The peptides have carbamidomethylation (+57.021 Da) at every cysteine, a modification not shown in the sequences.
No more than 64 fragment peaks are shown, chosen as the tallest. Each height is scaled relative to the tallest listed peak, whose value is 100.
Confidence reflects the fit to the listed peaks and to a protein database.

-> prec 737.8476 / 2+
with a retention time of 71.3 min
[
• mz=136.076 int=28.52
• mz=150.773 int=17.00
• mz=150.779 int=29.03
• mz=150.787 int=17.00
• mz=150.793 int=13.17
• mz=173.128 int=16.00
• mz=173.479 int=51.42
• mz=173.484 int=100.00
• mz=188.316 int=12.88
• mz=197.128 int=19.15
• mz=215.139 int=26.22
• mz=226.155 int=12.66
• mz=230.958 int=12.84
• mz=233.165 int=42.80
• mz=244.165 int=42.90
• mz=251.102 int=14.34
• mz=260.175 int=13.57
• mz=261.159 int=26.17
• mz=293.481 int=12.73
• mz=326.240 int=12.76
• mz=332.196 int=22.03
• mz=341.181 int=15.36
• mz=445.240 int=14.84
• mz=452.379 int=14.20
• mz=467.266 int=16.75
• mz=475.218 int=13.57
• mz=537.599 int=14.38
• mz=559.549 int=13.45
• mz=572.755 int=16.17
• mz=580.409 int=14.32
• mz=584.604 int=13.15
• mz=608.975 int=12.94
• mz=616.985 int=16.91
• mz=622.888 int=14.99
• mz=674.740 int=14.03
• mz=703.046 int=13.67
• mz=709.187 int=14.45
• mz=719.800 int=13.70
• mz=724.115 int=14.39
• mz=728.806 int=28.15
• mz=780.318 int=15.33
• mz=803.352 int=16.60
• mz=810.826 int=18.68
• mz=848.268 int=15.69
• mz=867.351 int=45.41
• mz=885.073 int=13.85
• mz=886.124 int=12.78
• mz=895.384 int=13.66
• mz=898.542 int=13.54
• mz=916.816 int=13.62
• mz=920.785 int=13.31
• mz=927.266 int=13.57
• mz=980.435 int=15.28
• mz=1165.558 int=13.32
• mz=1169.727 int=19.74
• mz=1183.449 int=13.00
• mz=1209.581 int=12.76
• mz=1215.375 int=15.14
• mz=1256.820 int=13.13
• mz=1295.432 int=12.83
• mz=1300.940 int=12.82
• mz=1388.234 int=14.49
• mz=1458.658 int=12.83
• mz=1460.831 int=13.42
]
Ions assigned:
* 867.351 = y8
* 233.165 = a2
* 136.076 = Y immonium
* 261.159 = b2
* 332.196 = b3
* 803.352 = y8-CH4SO
* 780.318 = y7
* 980.435 = y9
Best match: LFAYISGANEDM(+15.99)K
Reliability: 90%
Mods: oxidation on M12 | Molecular formula: C65H99N15O22S | Error: -0.2 ppm | Backbone bonds with an ion: 5 of 12 | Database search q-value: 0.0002 | From protein: SOUL heme-binding protein (CHLRE_06g299700v5, A0A2K3DQW1)

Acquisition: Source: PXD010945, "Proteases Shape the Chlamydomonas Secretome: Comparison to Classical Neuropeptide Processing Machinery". Sample from Chlamydomonas reinhardtii. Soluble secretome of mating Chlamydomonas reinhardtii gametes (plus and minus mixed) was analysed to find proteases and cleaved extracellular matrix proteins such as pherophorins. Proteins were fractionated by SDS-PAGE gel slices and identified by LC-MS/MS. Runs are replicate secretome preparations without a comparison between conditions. Conditions of this sample: material: soluble secretome of mating gametes; extract: SDS-PAGE gel slice, tryptic digest. Protein digestion was performed with trypsin. Fragmentation: HCD; instrument: Orbitrap Fusion.